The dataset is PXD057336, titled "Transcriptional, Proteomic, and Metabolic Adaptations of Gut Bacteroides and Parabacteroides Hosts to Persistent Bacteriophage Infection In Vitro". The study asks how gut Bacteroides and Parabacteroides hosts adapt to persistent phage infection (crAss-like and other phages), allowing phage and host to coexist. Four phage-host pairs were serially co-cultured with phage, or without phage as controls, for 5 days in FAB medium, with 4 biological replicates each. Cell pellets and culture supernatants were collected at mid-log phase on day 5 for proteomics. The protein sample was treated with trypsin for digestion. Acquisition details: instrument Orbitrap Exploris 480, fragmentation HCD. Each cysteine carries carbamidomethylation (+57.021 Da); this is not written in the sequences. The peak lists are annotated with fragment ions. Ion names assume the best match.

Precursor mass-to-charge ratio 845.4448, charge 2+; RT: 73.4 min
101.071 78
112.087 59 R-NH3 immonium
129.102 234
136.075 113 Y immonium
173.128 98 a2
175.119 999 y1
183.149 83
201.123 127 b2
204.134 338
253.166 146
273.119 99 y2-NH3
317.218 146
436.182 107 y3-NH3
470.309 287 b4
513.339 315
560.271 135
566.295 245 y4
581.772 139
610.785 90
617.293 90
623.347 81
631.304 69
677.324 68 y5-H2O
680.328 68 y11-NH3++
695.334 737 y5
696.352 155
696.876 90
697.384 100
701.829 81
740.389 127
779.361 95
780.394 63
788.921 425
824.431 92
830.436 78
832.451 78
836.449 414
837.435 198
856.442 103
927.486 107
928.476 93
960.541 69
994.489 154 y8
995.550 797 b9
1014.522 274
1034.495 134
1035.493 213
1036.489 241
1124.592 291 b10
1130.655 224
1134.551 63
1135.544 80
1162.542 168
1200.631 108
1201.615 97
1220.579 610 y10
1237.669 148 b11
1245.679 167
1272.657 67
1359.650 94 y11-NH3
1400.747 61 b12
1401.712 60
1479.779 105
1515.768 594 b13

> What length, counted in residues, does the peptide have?
It has 14 residues.

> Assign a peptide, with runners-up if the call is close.
SLIRPELADELYDR [0.99]
Apparently also in the isolation window: LPSFDGLKSENIITR (2+, m/z 845.46): b5 560.271, b6 617.293, y7 832.451, y8 960.541, y10 1130.655, y11 1245.679, y13 1479.779